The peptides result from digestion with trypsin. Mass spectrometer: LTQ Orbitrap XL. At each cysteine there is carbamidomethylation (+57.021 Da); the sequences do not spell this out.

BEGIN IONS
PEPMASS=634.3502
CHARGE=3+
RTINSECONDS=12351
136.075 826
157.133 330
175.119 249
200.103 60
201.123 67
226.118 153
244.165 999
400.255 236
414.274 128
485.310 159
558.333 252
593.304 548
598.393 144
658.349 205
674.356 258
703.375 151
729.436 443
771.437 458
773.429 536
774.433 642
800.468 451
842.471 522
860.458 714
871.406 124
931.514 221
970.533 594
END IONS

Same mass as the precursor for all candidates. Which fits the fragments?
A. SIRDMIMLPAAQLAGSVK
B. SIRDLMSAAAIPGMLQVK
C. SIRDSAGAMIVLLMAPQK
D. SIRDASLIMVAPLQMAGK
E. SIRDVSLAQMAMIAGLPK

SIRDVSLAQMAMIAGLPK, choice E. Tally of matched b and y ions: 1 for A, 2 for B, 2 for C, 1 for D and 12 for E.

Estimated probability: 0.99
Annotation: 200.103: int AQ, 201.123: b2, 244.165: y2, 414.274: y4, 485.310: y5, 598.393: y6, 658.349: b6, 729.436: y7, 771.437: b7, 800.468: y8, 842.471: b8, 931.514: y9, 970.533: b9